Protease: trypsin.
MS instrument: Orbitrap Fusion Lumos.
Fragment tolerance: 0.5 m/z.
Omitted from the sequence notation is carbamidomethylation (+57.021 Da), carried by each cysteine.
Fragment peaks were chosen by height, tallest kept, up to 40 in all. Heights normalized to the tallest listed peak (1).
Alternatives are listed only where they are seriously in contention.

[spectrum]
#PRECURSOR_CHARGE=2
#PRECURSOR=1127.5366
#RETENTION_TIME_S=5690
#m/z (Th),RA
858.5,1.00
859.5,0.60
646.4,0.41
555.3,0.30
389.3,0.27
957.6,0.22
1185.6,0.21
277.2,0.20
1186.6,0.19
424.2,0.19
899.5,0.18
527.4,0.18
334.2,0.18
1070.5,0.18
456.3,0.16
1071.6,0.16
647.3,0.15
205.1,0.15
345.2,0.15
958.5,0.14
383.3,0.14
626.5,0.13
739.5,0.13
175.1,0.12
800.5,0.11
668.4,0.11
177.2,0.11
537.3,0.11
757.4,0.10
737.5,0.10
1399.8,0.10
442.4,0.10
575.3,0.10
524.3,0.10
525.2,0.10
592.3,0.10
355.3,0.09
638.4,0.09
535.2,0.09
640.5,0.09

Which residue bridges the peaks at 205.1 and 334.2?
Peak-to-peak difference 129.1; matches glutamate (E), residue mass 129.0.

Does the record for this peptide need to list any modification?
Reportable modification: yes; oxidation on M6.

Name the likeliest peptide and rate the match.
  GFEFEM[Oxidation]VNVDLVPDAADTLR (0.99)

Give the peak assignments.
y8 (858.5) | y8 M+1 (859.5) | y6 (646.4) | y3 (389.3) | y9 (957.6) | y11 (1185.6) | y11 M+1 (1186.6) | b3 (334.2) | y10 (1070.5) | y6 M+1 (647.3) | b2 (205.1) | y9 M+1 (958.5) | y1 (175.1) | a2 (177.2) | b6 (757.4) | y5 (575.3) | b5-H2O (592.3)

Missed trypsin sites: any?
No site was missed.

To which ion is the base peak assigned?
The ion y8 accounts for m/z 858.5: the last 8 residues (PDAADTLR), charge 1+.

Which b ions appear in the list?
b2, b3 and b6.